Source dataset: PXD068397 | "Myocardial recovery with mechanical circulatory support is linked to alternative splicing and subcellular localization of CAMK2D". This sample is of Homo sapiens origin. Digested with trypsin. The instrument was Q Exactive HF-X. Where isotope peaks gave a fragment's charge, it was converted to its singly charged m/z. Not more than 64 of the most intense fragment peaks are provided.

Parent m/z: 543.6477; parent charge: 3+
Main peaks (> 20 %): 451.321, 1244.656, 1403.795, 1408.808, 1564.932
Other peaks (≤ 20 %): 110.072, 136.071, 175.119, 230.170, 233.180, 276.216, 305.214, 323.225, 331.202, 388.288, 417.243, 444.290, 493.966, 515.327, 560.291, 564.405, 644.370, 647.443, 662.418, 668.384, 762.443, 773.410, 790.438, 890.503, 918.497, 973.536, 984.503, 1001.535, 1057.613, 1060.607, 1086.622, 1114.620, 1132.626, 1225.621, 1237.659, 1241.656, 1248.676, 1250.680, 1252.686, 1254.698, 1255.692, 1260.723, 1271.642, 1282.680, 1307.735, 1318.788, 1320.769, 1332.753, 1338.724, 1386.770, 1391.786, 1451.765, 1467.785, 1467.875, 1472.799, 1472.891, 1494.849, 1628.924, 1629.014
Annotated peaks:
305.214 → cleaved tag
331.202 → b3^2
451.321 → y1
515.327 → b2-NH3
564.405 → y2
644.370 → b3-NH3
647.443 → y3-CH4SO
762.443 → a4
773.410 → b4-NH3
790.438 → b4
890.503 → a5
918.497 → b5
1001.535 → b6-CH4SO
1114.620 → b7-CH4SO
1628.924 → p
Top candidate: (tmtpro)-RAEEQM(ox)LK(tmtpro), 90%
Elemental formula: C57[13C]14H123N15[15N]4O21S; Error: -0.0 ppm; Intensity explained: 23%; Bonds covered: 5 of 7; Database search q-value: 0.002; Protein match: Eukaryotic translation initiation factor 3 subunit A (EIF3A, Q14152); Protein positions: 817-824; Neutral mass: 1627.921 Da